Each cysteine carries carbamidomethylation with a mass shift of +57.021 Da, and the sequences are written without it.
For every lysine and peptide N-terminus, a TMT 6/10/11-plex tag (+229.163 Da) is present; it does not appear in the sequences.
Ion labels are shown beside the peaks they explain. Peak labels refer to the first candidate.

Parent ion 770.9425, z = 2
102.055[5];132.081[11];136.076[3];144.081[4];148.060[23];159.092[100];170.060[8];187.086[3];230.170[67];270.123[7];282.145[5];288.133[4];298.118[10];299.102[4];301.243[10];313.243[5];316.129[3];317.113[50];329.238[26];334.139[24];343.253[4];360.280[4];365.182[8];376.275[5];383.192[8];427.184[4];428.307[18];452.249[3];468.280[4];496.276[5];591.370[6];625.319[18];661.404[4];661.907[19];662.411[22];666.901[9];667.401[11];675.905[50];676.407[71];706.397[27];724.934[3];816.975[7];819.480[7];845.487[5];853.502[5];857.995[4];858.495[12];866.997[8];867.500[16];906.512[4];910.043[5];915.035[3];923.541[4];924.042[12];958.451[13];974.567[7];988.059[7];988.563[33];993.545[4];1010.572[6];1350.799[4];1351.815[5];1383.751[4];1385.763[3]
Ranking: unassigned
Neutral mass: 1539.870 Da

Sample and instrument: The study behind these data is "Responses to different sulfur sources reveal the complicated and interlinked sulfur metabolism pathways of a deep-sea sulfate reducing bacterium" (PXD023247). The origin of the sample is Oceanidesulfovibrio marinus. Sample conditions: run type: fraction series; strain: CS1; material: cells. Cleaved with trypsin. Note that the data were acquired on Q Exactive Plus with HCD fragmentation.